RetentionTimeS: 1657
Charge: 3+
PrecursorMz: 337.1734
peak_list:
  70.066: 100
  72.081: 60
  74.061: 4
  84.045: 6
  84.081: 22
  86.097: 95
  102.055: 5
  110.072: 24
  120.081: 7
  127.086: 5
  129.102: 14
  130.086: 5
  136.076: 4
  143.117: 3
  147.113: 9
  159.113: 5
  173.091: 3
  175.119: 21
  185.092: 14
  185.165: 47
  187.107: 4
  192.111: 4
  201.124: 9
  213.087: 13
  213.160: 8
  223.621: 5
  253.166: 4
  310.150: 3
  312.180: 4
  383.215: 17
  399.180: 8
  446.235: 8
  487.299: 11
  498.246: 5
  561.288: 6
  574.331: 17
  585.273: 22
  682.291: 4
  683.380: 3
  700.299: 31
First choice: VIPDSDAHR (confidence 0.99)
Modifications: none | Precursor error: -0.5 ppm | Backbone bonds with an ion: 7 of 8 | From protein: PDZ domain-containing protein 11 (PDZD11, Q5EBL8) | Protein positions: 77-85 | Taxon: Homo sapiens | Order not fixed by the main ion series: V1-I2
Marked peaks: imm. P at 70.066 | imm. L/I at 86.097 | imm. V at 72.081 | a2 at 185.165 | y6 at 700.299 | imm. H at 110.072 | y5 at 585.273 | y1 at 175.119 | y3 at 383.215 | internal PD-28 at 185.092 | internal PD at 213.087 | y7^2+ at 399.180 | b2 at 213.160 | y4 at 498.246 | y6-18 at 682.291 | y2 at 312.180 | y3^2+ at 192.111

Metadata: Origin (species): Homo sapiens. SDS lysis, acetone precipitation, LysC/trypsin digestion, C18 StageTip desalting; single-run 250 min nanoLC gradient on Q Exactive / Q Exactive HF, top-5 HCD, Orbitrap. Sample details: material: high-grade serous ovarian tumour tissue; clinical group: high-grade serous ovarian cancer. Proteolysis was carried out with trypsin. Dissociation method: HCD.